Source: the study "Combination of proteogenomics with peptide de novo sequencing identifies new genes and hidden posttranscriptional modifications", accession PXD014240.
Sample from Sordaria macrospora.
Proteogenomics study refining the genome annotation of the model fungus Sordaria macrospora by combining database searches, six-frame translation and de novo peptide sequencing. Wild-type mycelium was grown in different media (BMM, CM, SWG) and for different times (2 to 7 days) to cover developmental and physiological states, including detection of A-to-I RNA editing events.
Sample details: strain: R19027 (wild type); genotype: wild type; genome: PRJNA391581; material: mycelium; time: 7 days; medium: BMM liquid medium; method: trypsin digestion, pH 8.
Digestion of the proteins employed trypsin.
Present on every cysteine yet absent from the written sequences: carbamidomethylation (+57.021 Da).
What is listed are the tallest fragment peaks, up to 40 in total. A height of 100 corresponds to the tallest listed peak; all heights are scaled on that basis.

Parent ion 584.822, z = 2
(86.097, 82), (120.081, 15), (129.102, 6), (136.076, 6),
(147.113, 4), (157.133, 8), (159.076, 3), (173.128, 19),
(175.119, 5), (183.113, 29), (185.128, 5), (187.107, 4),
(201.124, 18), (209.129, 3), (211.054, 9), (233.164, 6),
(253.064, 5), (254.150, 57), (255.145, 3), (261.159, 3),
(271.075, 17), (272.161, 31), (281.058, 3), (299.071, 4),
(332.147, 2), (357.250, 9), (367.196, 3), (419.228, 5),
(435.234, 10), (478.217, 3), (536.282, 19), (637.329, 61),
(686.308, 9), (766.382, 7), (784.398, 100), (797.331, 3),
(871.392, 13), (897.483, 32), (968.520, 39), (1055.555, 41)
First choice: ISALFTTYPR - high
PTMs: none | Molecular formula: C55H85N13O15 | Monoisotopic mass: 1167.6288 Da | Share of listed intensity explained: 82% | Cleavages seen: 8 of 9 | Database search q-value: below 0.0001 | Protein: Fe-S cluster assembly protein DRE2 (SMACR_05572, A0A8S8ZBV5) | Residues the ladder does not order: Y8-P9
Fragment matches:
- y6, 784.398
- imm. L/I, 86.097
- y5, 637.329
- b3-H2O, 254.150
- y9, 1055.555
- y8, 968.520
- b3, 272.161
- b2-H2O, 183.113
- a2, 173.128
- y4, 536.282
- b2, 201.124
- imm. F, 120.081
- y3, 435.234
- int(AL-CO), 157.133
- y6-H2O, 766.382
- imm. Y, 136.076
- int(LF-CO), 233.164
- int(SALF), 419.228
- int(AL), 185.128
- y1, 175.119
- y2-NH3, 255.145
- int(LF), 261.159
- int(SA), 159.076